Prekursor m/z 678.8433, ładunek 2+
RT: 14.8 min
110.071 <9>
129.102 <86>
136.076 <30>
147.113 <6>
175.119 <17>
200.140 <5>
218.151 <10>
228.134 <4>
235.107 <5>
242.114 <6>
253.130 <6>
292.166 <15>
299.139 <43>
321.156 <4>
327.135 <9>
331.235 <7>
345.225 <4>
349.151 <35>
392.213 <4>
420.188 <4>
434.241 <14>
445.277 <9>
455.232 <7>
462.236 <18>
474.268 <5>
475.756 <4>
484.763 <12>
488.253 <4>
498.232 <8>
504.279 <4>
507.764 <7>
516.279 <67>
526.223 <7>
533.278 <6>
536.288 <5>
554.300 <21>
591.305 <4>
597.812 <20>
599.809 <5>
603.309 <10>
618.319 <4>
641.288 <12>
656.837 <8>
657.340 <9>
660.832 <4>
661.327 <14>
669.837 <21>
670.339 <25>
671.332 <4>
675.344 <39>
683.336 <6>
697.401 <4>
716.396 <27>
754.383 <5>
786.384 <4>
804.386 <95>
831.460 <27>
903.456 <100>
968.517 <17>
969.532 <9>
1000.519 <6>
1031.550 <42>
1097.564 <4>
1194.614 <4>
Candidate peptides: no reliable match
Measured neutral mass: 1355.672 Da

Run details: Organisms in this study: Nitratidesulfovibrio vulgaris str. Hildenborough and Methanococcus maripaludis S2. Sample details: treatment: monoculture; material: whole cells; medium: CCMA medium, anaerobic, 37 °C; time: stationary phase. enzyme=trypsin. Instrument = Orbitrap Exploris 480; fragmentation = HCD.